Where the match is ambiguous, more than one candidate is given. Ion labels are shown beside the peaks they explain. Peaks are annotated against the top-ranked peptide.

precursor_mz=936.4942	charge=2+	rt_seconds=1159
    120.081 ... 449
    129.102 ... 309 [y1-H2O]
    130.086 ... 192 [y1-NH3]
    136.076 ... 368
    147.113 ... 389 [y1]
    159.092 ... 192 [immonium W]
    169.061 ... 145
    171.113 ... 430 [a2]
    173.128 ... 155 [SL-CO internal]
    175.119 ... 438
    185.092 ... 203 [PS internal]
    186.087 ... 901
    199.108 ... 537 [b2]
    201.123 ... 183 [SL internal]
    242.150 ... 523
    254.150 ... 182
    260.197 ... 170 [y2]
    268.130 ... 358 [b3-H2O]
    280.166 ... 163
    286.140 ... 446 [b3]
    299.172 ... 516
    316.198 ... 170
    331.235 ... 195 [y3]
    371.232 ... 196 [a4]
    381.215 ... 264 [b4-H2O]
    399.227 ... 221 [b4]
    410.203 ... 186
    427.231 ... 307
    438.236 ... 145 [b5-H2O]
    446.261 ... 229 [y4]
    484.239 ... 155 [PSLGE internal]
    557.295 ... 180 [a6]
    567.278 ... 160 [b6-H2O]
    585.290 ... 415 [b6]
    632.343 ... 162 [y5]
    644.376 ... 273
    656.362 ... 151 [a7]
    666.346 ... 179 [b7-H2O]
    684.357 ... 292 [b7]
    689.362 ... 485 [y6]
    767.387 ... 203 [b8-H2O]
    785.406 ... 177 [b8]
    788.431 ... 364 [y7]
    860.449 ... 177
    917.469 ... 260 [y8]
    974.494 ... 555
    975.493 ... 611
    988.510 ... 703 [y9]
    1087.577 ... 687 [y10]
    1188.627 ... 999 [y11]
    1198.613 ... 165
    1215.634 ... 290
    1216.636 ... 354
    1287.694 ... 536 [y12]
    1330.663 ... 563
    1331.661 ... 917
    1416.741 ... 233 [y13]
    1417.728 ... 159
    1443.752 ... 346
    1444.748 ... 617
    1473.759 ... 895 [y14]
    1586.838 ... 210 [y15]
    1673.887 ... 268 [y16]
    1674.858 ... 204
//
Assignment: TPSLGEVTVAEVGWDALK - almost certain, 99%
Formula: C84H134N20O28 | Backbone bonds with an ion: 16 of 17 | Neutral mass: 1870.974 Da | Order not shown by the fragments: T1-P2
Likely also present: ANLQIDQINTDLNLER (2+), giving y1 175.119; b2 186.087; b3 299.172; b4 427.231; y5 644.376; y7 860.449; y8 974.494; y10 1215.634; y11 1330.663; y12 1443.752

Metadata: The peptides come from proteins digested with trypsin. Fragmentation technique: HCD.